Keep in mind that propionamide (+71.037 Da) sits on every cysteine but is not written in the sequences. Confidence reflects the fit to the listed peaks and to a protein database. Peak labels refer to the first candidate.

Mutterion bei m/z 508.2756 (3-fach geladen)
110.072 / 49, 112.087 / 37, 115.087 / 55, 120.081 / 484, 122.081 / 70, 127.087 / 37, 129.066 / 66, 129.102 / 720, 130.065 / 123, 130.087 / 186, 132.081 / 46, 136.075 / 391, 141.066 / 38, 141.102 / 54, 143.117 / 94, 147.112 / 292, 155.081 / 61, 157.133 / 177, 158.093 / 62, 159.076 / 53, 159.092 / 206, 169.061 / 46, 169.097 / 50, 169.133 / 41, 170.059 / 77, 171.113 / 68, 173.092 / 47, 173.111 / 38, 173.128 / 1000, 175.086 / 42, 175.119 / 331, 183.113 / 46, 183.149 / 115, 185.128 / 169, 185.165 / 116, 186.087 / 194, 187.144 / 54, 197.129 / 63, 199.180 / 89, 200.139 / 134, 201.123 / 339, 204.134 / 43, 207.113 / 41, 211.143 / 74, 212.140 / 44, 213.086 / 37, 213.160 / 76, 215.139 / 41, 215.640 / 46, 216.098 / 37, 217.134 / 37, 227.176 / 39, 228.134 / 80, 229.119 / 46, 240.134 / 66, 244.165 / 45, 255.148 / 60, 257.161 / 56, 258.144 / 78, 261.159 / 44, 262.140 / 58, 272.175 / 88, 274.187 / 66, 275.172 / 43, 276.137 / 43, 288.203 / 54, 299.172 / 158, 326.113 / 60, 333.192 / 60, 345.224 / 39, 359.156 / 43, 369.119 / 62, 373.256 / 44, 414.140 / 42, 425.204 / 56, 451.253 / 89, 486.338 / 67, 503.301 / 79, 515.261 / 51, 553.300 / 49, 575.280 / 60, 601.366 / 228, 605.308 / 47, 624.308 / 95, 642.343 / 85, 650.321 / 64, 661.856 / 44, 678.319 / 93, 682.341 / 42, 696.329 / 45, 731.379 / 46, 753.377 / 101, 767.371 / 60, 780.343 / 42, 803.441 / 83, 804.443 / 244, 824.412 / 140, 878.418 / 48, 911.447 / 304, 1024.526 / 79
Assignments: y1 (147.112); y2 (262.140); y3 (425.204); y4 (553.300); y5 (682.341); y6 (753.377); y7 (824.412); y8 (911.447); y9 (1024.526); y11++ (605.308); y12++ (661.856); b2 (201.123); y1-H2O (129.102); y1-NH3 (130.087); b2-H2O (183.113); a2 (173.128); int(IAN) (299.172); int(SAAE) (359.156); Y immonium (136.075)
Peptide call: SLIANLSAAEKYDK
Probability correct: 0.99
Other contenders: none
Modified residues: none
Chemical formula: C67H111N17O23
Theoretical neutral mass: 1521.8039 Da
Precursor mass error: +0.7 ppm
Intensity explained: 39%
Bond coverage: 11 of 13
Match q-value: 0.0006
Source protein: Adenosine kinase (PANT1444_LOCUS18056, A0A7S0HYE6)
Protein positions: 109-122
Order not fixed by the main ion series: S1-L2, A4-N5

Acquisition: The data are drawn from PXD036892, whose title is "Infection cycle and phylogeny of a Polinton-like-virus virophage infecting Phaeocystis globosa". Conditions of this sample: method: Q Exactive HF. The peptides result from digestion with trypsin. How were the ions fragmented? By HCD.